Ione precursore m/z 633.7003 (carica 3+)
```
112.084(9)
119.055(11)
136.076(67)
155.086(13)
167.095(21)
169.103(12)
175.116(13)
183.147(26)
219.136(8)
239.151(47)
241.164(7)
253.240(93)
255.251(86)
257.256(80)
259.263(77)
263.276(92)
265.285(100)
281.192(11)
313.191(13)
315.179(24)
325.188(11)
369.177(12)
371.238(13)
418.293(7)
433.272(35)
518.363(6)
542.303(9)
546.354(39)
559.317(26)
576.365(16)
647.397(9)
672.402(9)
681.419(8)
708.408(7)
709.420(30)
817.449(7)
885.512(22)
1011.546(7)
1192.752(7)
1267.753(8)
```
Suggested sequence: [+304.2071]-GTLVNVPPPFLGMPR (confidence 0.90)
Modifications: a TMTpro tag on the N-terminus
Chemical formula: C82[13C]7H144N20[15N]2O21S
Bonds covered: 4 of 14
Precursor neutral mass: 1898.079 Da
Fragment assignments: {"b3": 576.365, "y1": 175.116, "y7": 817.449, "y9": 1011.546}

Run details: Source species: Cricetulus griseus. Recorded for this sample: run type: fraction series; strain: CHO-K1 GS; material: cells; extract: tryptic peptides, high pH reversed-phase fraction; fraction: fraction 4. Proteins were subjected to digestion with trypsin. Measurements were performed with timsTOF Pro as the instrument.